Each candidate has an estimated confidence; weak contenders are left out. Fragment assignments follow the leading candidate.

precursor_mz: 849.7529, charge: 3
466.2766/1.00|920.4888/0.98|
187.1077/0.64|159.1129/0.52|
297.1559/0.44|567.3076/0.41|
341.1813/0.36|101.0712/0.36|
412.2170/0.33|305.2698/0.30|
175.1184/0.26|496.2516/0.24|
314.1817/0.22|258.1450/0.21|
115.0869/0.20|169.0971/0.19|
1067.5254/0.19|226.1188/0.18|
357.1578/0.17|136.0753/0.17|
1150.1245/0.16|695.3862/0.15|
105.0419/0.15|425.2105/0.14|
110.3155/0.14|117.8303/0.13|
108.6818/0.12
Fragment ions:
101.07  Imm-Q
159.11  a2
169.10  b2-H2O
175.12  y1
187.11  b2
226.12  int(PQ)
258.15  b3
297.16  int(PAQ)
341.18  b4-H2O
357.16  int(PMQ)
412.22  y7 2+
425.21  int(PAQQ)
466.28  y4
496.25  int(PAQQA)
695.39  y6
920.49  y8
1067.53  y9
Proposed sequence: SVATAPAQQAAPMQQM(ox)PQQTPPPR
Confidence in the match: strong
PTMs: oxidation on M16
Formula: C107H175N33O35S2
Calculated mass: 2546.2370 Da
Error: -0.0 ppm
Matched intensity: 76%
Precursor neutral mass: 2546.237 Da
Order not shown by the fragments: S1-V2, T4-Q15, Q19-T20

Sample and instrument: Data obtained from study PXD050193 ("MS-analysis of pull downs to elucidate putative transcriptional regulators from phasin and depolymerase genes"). The biological material was derived from Cupriavidus necator H16. Sample conditions: strain: Re2058/pCB113 (derived from H16); material: promoter pull-down eluate from crude protein extract; medium: mineral salts medium with canola oil and urea; treatment: promoter DNA pull-down. The peptides come from proteins digested with trypsin. Acquisition was done on Q Exactive HF. Fragment peaks have been charge-reduced to 1+ wherever their charge could be determined.